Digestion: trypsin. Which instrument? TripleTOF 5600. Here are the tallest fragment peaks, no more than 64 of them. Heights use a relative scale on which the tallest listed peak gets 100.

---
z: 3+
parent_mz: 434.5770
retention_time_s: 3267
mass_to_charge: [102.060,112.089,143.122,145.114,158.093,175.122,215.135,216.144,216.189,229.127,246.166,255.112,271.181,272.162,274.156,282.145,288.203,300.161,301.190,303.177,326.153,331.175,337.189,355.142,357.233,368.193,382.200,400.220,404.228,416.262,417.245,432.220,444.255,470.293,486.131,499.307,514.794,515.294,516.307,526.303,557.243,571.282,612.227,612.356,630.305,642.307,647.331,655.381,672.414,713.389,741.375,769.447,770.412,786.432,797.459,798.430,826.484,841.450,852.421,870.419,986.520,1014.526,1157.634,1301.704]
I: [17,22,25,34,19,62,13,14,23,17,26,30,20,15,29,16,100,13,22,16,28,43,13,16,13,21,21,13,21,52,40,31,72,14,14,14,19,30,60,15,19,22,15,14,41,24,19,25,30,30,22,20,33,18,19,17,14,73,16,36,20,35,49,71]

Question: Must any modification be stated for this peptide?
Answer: Yes, the peptide is modified: an iTRAQ 4-plex tag on the N-terminus.

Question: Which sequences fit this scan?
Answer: (+144.10)-EGLADRVEIR [99%]

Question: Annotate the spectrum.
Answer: 158.093 (y1-NH3), 175.122 (y1), 271.181 (y2-NH3), 274.156 (b1), 288.203 (y2), 303.177 (a2), 331.175 (b2), 400.220 (y3-NH3), 416.262 (a3), 417.245 (y3), 444.255 (b3), 514.794 (y9++), 515.294 (b4), 516.307 (y4), 655.381 (y5-NH3), 672.414 (y5), 770.412 (y6-NH3), 786.432 (b6), 841.450 (y7-NH3), 1014.526 (b8)